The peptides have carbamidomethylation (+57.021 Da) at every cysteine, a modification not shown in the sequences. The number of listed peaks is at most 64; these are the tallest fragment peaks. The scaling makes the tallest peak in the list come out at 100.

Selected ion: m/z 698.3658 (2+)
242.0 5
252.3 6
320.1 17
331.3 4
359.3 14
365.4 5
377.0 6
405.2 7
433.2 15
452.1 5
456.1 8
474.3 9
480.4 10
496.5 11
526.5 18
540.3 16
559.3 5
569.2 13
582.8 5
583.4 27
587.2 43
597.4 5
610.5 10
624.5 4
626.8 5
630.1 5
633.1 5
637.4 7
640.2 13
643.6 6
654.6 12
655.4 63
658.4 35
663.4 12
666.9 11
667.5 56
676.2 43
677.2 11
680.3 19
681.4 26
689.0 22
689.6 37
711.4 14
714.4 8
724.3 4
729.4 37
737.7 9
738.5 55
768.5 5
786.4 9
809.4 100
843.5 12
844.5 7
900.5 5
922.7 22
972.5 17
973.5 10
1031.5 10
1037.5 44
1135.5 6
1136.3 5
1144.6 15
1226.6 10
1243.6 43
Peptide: DSGVDIAAGNMLVK[+6.0201]
Reliability: secure
Alternatives: none
Modifications: a heavy SILAC label on K14
Formula: C52[13C]6H100N16O21S
Calculated monoisotopic mass: 1394.7171 Da
Mass error: -0.0 ppm
Matched intensity: 59%
Protein: Trifunctional purine biosynthetic protein adenosine-3 (Gart, Q64737)
Position in protein: 439-452
Organism: Mus musculus
Precursor neutral mass: 1394.717 Da
Annotation:
242.0 5 b3-H2O
252.3 6 y2
320.1 17 unknown
331.3 4 a4
359.3 14 b4
365.4 5 y3
377.0 6 unknown
405.2 7 unknown
433.2 15 unknown
452.1 5 unknown
456.1 8 b5-H2O
474.3 9 b5
480.4 10 unknown
496.5 11 y4
526.5 18 unknown
540.3 16 unknown
559.3 5 a6
569.2 13 b6-H2O or y11²⁺
582.8 5 unknown
583.4 27 unknown
587.2 43 b6
597.4 5 y12²⁺
610.5 10 y5
624.5 4 unknown
626.8 5 unknown
630.1 5 unknown
633.1 5 unknown
637.4 7 unknown
640.2 13 b7-H2O
643.6 6 unknown
654.6 12 unknown
655.4 63 unknown
658.4 35 b7
663.4 12 unknown
666.9 11 unknown
667.5 56 y6
676.2 43 unknown
677.2 11 unknown
680.3 19 unknown
681.4 26 unknown
689.0 22 unknown
689.6 37 parent-H2O²⁺
711.4 14 b8-H2O
714.4 8 unknown
724.3 4 unknown
729.4 37 b8
737.7 9 unknown
738.5 55 y7
768.5 5 b9-H2O
786.4 9 b9
809.4 100 y8
843.5 12 unknown
844.5 7 unknown
900.5 5 b10
922.7 22 y9
972.5 17 unknown
973.5 10 unknown
1031.5 10 b11
1037.5 44 y10
1135.5 6 unknown
1136.3 5 unknown
1144.6 15 b12
1226.6 10 b13-NH3
1243.6 43 b13

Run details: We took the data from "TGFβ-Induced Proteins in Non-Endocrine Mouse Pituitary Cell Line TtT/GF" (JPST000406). The sample comes from Mus musculus. Sample conditions: strain: TtT/GF; material: cultured cells; silac mix: vehicle (light) and SB431542 TGFβ receptor I inhibitor (heavy); fraction: fraction 2. Protease: trypsin. Spectra from LTQ Orbitrap. The fragment scans are low resolution (about ±0.5 m/z).